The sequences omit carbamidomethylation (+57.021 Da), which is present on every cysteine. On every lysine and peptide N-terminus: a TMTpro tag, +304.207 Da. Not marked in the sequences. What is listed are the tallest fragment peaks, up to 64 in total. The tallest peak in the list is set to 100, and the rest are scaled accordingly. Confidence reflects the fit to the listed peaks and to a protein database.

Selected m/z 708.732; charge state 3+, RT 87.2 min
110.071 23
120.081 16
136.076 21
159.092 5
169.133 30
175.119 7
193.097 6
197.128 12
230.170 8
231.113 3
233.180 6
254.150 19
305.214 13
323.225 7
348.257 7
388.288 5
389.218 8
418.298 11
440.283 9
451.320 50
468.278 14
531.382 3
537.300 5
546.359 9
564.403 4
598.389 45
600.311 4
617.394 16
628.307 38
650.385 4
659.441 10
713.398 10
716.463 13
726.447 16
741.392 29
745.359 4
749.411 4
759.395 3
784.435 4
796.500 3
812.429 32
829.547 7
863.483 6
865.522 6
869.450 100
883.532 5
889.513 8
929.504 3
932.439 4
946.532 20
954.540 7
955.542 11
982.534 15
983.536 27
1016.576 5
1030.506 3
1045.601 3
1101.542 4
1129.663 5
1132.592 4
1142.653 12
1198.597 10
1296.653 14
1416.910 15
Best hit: YCLAGLPVGYQFK
Confidence: near certain
Not ruled out: n/a
Modified residues: only the fixed ones | Theoretical neutral mass: 2123.1735 Da | Backbone bonds with an ion: 12 of 12 | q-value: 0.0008
Peak annotations:
120.081 immonium F
136.076 immonium Y
169.133 int. PV-CO
197.128 int. PV
254.150 int. PVG
305.214 tag ion
440.283 a1
451.320 y1
468.278 b1
598.389 y2
600.311 a2
628.307 b2
713.398 a3
726.447 y3
741.392 b3
784.435 a4
812.429 b4
869.450 b5
889.513 y4
929.504 y5-NH3
946.532 y5
954.540 a6
982.534 b6
1045.601 y6
1142.653 y7

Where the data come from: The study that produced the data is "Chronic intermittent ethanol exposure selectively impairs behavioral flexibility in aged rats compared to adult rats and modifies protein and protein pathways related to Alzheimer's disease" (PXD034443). Organism: Rattus norvegicus. The protein sample was treated with trypsin for digestion. Data acquired on Q Exactive HF.